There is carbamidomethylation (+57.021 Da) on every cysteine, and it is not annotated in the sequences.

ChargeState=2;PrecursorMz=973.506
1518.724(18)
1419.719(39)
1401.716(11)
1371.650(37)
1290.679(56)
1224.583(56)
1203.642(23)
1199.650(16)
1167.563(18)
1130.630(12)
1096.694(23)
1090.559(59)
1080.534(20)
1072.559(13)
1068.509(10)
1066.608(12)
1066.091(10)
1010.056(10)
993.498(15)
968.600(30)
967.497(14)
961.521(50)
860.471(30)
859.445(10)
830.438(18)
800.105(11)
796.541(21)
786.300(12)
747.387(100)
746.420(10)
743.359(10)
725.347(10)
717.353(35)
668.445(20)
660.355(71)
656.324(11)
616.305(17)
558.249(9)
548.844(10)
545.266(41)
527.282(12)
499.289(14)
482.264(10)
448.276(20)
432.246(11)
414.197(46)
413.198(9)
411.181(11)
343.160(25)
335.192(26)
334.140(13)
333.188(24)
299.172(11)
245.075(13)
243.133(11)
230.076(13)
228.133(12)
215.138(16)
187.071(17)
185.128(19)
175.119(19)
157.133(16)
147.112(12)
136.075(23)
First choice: ALNDLESLETISPDLSTK - very high, 99%
Modifications: none
Share of listed intensity explained: 52%
Backbone bonds with an ion: 14 of 17
Stretches of unproven order: A1-L2, P13-D14, S16-T17
Peaks accounted for:
1518.724(18) <?>
1419.719(39) <y(13)>
1401.716(11) <y(13)-H2O>
1371.650(37) <?>
1290.679(56) <y(12)>
1224.583(56) <?>
1203.642(23) <y(11)>
1199.650(16) <?>
1167.563(18) <?>
1130.630(12) <?>
1096.694(23) <?>
1090.559(59) <y(10)>
1080.534(20) <?>
1072.559(13) <y(10)-H2O>
1068.509(10) <?>
1066.608(12) <?>
1066.091(10) <?>
1010.056(10) <?>
993.498(15) <?>
968.600(30) <?>
967.497(14) <?>
961.521(50) <y(9)>
860.471(30) <y(8)>
859.445(10) <?>
830.438(18) <?>
800.105(11) <?>
796.541(21) <?>
786.300(12) <?>
747.387(100) <y(7)>
746.420(10) <?>
743.359(10) <b(7)>
725.347(10) <b(7)-H2O>
717.353(35) <?>
668.445(20) <?>
660.355(71) <y(6)>
656.324(11) <b(6)>
616.305(17) <?>
558.249(9) <?>
548.844(10) <?>
545.266(41) <?>
527.282(12) <b(5)>
499.289(14) <a(5)>
482.264(10) <?>
448.276(20) <y(4)>
432.246(11) <?>
414.197(46) <b(4)>
413.198(9) <?>
411.181(11) <?>
343.160(25) <int. LND>
335.192(26) <y(3)>
334.140(13) <?>
333.188(24) <?>
299.172(11) <b(3)>
245.075(13) <?>
243.133(11) <?>
230.076(13) <int. ND>
228.133(12) <int. LN>
215.138(16) <int. TI>
187.071(17) <?>
185.128(19) <b(2)>
175.119(19) <?>
157.133(16) <a(2)>
147.112(12) <y(1)>
136.075(23) <?>
Probably mixed in: ELGEFFGSSYITAPDGTR (2+, m/z 973.96): 175.12: y(1), 243.13: b(2), 333.19: y(3), 545.27: y(5), 616.31: y(6), 717.35: y(7), 830.44: y(8), 993.50: y(9), 1080.53: y(10), 1167.56: y(11), 1224.58: y(12), 1371.65: y(13), 1518.72: y(14)

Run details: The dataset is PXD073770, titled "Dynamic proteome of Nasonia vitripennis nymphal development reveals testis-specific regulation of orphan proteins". The origin of the sample is Nasonia vitripennis. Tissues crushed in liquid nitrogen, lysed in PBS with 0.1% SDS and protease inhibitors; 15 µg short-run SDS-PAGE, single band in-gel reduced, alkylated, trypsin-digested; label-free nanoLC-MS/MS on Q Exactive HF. Digest: trypsin. MS used: Q Exactive HF.